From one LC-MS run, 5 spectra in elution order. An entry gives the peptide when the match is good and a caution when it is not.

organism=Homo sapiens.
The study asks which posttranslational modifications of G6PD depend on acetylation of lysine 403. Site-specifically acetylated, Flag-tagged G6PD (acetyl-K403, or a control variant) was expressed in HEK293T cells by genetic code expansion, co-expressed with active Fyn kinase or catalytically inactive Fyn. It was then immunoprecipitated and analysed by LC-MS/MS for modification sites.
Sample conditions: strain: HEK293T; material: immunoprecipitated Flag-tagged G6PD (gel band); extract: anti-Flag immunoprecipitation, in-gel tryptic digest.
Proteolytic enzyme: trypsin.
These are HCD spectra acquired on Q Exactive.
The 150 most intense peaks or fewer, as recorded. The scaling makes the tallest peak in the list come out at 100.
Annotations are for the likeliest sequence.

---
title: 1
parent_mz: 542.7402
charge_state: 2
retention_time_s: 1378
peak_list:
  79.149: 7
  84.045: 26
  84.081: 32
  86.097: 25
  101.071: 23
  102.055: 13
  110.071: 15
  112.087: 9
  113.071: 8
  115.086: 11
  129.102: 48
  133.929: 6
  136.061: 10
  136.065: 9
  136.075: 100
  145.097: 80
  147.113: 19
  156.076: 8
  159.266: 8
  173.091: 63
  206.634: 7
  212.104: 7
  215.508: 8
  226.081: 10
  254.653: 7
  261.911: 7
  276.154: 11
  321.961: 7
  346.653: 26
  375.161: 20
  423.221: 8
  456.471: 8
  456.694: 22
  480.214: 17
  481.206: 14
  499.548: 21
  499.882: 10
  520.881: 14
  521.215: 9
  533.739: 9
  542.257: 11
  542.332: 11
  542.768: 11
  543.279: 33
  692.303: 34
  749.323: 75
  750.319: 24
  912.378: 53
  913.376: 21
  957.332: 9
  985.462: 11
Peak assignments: y1 = 147.113, y4 = 481.206, y6 = 692.303, y6++ = 346.653, y7 = 749.323, y7++ = 375.161, y8 = 912.378, y8++ = 456.694, b2 = 173.091, y1-H2O = 129.102, a2 = 145.097, parent-H2O++ = 533.739, internal-PN = 212.104, immonium K-NH3 = 84.081, immonium Y = 136.075, y8 13C = 913.376
Candidate peptides:
  TAYGPNGM(+31.99)NK 0.85
  something unlisted 0.15
Share of listed intensity explained: 59%

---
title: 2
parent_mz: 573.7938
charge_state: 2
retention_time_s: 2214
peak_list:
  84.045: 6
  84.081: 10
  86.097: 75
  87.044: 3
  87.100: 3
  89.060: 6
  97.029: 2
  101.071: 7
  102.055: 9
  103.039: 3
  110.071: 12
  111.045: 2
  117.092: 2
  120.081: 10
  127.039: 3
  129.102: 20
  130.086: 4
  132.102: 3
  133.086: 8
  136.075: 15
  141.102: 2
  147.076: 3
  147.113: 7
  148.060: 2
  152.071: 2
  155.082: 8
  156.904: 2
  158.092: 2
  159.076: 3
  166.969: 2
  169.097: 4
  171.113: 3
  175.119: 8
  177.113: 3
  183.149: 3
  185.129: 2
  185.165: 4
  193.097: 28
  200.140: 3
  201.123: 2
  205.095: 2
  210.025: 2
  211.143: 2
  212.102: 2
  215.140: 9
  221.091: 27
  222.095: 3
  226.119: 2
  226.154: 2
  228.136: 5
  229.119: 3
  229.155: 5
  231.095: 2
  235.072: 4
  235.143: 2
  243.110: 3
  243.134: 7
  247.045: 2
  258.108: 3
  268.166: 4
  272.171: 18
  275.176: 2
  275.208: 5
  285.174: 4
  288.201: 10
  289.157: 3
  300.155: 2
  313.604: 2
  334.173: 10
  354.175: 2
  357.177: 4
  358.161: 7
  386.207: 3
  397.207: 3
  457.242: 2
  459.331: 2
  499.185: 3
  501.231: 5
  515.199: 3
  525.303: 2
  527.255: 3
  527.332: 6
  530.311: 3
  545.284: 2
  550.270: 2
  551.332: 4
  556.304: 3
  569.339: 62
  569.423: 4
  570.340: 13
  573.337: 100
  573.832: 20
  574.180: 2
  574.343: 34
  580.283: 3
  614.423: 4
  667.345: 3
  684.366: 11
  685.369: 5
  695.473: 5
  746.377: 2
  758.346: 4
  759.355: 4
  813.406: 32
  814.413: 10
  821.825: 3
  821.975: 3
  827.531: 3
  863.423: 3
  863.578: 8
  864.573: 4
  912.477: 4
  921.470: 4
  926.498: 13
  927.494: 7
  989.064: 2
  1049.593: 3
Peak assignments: nothing assigned
Candidate peptides: unassigned

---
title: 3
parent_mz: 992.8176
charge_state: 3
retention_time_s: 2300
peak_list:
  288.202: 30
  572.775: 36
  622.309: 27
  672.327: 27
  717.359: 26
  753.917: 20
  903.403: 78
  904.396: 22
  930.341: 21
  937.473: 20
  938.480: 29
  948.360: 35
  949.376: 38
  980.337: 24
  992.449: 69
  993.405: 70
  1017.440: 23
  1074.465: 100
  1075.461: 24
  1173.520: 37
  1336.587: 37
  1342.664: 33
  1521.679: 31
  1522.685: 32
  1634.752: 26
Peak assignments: y9 = 903.403, y10 = 1017.440, y11 = 1074.465, y12 = 1173.520, y13 = 1336.587, y15 = 1521.679, y16 = 1634.752, b6 = 717.359, b10++ = 572.775, b11++ = 622.309, b12 = 1342.664, y11 13C = 1075.461, y15 13C = 1522.685
Candidate peptides:
  KC(+57.02)ISEVQANNVVLGQYVGNPDGEGEATK 0.90
Share of listed intensity explained: 56% | Cleavage: one end was not made by the enzyme

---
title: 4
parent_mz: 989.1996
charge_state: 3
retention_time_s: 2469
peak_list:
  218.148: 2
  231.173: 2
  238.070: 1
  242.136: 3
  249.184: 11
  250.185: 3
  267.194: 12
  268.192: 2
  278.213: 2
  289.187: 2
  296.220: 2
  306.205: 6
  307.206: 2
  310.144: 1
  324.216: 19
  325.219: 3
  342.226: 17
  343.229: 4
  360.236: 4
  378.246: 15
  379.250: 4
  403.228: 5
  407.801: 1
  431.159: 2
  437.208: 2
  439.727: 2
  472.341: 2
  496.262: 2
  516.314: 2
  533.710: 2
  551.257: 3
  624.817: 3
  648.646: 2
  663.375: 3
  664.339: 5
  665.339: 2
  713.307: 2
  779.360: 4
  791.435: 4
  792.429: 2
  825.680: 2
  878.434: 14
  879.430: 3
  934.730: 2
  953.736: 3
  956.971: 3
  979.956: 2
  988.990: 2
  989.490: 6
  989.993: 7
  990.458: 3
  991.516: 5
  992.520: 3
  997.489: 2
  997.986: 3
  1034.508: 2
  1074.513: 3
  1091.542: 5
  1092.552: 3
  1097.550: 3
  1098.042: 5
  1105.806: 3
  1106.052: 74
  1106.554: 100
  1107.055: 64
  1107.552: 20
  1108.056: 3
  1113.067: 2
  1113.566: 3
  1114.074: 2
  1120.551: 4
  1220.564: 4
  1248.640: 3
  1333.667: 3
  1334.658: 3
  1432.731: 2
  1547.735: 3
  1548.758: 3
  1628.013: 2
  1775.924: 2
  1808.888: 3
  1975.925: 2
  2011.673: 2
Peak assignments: y2 = 218.148, y3 = 289.187, y4 = 403.228, y5 = 516.314, y6 = 663.375, y7 = 791.435, y9 = 1034.508, y10 = 1091.542, y11 = 1220.564, y12 = 1333.667, y13 = 1432.731, y20++ = 1113.067, y10-NH3 = 1074.513, y10 13C = 1092.552, y20++ 13C = 1113.566, y20++ 13C2 = 1114.074
Candidate peptides:
  SRIQVRLGEHNIEVLEGNEQFINAAK isolated at M+1 0.85
  something unlisted 0.15
Share of listed intensity explained: 8%

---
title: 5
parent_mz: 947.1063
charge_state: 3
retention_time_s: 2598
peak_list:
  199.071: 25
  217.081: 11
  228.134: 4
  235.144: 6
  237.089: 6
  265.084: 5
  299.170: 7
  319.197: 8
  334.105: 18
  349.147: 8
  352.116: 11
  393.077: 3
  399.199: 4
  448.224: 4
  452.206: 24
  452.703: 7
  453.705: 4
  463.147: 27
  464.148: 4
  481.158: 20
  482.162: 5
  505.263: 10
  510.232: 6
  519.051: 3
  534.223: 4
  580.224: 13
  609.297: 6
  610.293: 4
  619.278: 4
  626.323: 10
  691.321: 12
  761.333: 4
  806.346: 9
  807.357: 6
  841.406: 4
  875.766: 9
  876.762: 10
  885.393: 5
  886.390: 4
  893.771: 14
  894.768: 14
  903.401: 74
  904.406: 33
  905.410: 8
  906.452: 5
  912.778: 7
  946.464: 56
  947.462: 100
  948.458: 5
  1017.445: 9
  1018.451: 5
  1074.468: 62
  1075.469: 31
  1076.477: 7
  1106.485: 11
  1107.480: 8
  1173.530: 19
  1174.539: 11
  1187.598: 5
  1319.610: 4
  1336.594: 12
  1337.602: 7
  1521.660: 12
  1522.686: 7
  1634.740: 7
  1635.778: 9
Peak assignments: y3 = 319.197, y5 = 505.263, y7 = 691.321, y8 = 806.346, y9 = 903.401, y9++ = 452.206, y10 = 1017.445, y11 = 1074.468, y12 = 1173.530, y13 = 1336.594, y15 = 1521.660, y15++ = 761.333, y16 = 1634.740, b2 = 265.084, b3 = 352.116, b4 = 481.158, b5 = 580.224, b10 = 1106.485, y9-H2O = 885.393, b3-H2O = 334.105, b4-H2O = 463.147, a2 = 237.089, internal-SE-H2O = 199.071, internal-SE = 217.081, internal-VQ = 228.134, internal-VQA = 299.170, internal-GQY = 349.147, internal-ANNV = 399.199, b4-H2O 13C = 464.148, b4 13C = 482.162, y8 13C = 807.357, y9-H2O 13C = 886.390, y9 13C = 904.406, y9 13C2 = 905.410, y10 13C = 1018.451, y11 13C = 1075.469, y11 13C2 = 1076.477, b10 13C = 1107.480, y12 13C = 1174.539, y13 13C = 1337.602
Candidate peptides:
  C(+47.98)ISEVQANNVVLGQYVGNPDGEGEATK 0.90
Share of listed intensity explained: 65%